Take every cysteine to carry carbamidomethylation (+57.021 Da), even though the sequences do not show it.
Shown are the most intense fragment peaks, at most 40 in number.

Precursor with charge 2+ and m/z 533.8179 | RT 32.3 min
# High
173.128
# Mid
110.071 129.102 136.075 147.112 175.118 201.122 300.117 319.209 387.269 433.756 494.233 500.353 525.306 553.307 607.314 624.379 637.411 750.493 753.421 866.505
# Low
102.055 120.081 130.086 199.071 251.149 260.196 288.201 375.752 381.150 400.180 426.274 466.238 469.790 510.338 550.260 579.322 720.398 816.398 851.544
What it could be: {"SLLENHLLK": 0.99}
Formula: C48H83N13O14; Calculated monoisotopic mass: 1065.6182 Da; Mass error: +2.8 ppm; Explained intensity: 56%; Backbone bonds with an ion: 6 of 8; Source protein: 14-3-3-like protein 2 (LOC116301142, A0A6P8IGQ7); Residues: 101-109; Neutral mass: 1065.621 Da; Peptide ends: one end was not made by the enzyme; Order not fixed by the main ion series: S1-L2, H6-L7
Peaks accounted for: 173.128 = a2 | 866.505 = y7 | 201.122 = b2 | 525.306 = precursor-NH3++ | 753.421 = y6 | 110.071 = immonium H | 147.112 = y1 | 494.233 = int(LENH) | 129.102 = y1-H2O | 624.379 = y5 | 433.756 = y7++ | 130.086 = y1-NH3 | 381.150 = int(ENH) | 251.149 = int(HL) | 260.196 = y2 | 102.055 = immonium E | 510.338 = y4

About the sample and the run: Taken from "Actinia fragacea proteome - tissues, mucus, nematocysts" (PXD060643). The sample material stems from Actinia fragacea. Sample details: extract: SDT buffer protein extract, trypsin digest. The enzyme used for digestion was trypsin. For these measurements the instrument was Q Exactive HF.